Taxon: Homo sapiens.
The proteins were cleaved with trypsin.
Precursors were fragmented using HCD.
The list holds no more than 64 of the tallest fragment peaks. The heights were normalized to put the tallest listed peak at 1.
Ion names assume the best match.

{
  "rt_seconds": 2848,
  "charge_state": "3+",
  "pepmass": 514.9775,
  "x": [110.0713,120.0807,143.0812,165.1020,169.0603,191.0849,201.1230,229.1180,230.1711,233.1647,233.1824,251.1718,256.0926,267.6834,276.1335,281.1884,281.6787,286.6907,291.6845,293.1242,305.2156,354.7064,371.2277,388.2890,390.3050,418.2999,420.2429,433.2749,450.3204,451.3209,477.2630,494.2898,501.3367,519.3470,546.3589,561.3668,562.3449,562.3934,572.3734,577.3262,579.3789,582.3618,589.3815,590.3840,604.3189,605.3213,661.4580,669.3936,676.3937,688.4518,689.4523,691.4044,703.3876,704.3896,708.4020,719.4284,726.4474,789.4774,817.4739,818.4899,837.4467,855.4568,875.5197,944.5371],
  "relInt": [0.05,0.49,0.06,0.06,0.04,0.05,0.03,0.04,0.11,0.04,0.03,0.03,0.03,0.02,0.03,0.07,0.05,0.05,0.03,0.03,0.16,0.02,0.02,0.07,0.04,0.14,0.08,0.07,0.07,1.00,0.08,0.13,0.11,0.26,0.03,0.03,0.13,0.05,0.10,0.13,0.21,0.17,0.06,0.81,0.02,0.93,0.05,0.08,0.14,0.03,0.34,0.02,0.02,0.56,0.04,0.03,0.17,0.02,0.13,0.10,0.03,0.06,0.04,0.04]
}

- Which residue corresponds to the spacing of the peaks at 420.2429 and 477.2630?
  They sit 57.0201 apart, and that matches glycine (G) (residue mass 57.0215).

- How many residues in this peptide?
  Residue count: 8.

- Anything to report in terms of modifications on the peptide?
  Yes. Modification list: a TMTpro tag on the N-terminus and a TMTpro tag on K8.

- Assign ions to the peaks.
  Imm-F = 120.0807; int(FQ) = 276.1335; y2-NH3++ = 281.6787; cleaved tag = 305.2156; b1 = 420.2429; y1 = 451.3209; b2 = 477.2630; y2-H2O = 561.3668; y7++ = 562.3449; a3 = 577.3262; y2 = 579.3789; b3 = 605.3213; a4 = 676.3937; b4 = 704.3896; y3 = 726.4474; a5 = 789.4774; b5 = 817.4739

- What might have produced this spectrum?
  [TMTpro]-DGQVLFQK[TMTpro], probability 99%